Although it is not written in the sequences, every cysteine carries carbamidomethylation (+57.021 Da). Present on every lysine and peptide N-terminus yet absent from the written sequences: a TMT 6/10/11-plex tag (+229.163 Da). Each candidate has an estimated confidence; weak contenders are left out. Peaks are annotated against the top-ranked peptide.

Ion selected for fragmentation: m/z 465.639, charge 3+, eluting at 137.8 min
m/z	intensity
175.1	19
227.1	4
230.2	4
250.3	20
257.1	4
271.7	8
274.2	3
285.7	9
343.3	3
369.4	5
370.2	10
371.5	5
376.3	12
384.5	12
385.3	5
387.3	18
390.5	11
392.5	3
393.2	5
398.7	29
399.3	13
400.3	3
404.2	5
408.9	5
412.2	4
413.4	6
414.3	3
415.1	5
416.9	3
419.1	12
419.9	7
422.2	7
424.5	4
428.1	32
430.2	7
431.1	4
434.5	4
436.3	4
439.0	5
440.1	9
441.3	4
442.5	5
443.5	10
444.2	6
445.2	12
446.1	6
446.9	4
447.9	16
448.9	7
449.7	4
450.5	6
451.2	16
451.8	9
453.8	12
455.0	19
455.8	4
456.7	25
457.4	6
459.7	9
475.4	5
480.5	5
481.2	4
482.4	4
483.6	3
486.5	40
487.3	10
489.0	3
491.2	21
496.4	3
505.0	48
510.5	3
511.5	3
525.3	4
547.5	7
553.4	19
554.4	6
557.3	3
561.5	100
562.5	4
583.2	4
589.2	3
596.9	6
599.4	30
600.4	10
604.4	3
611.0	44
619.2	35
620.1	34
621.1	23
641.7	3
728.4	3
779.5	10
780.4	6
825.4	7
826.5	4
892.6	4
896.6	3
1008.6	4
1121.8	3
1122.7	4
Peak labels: 175.1 y1 +R; 274.2 y2 +V; 387.3 y3 +L; 486.5 y4 +V; 599.4 y5 +L; 728.4 y6 +E; 825.4 y7 +P; 413.4 y7++; 896.6 y8 +A; 343.3 b1 +L; 250.3 b2++ +R; 285.7 b3++ +A; 398.7 b5++ +PE; 1008.6 b7 +LV; 505.0 b7++; 1121.8 b8 +L; 561.5 b8++; 611.0 b9++ +V; 370.2 y3-NH3; 553.4 b3-NH3; 459.7 parent-H2O+++; 487.3 y4 iso1; 554.4 b3-NH3 iso1; 600.4 y5 iso1; 826.5 y7 iso1
Best hit: LRAPELVLVR
P(correct): 0.99
Formula: C61[13C]4H116N17[15N]O15; Theoretical neutral mass: 1393.8972 Da; Matched intensity: 44%; Cleavages seen: 9 of 9; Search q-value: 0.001; Organism: Mus musculus; Observed mass: 1393.895 Da

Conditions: Material from Mus musculus was analysed. Peptides were generated by digestion with trypsin. Fragmentation: CID; instrument: Orbitrap Fusion Lumos. Fragment m/z values are accurate only to about 0.5.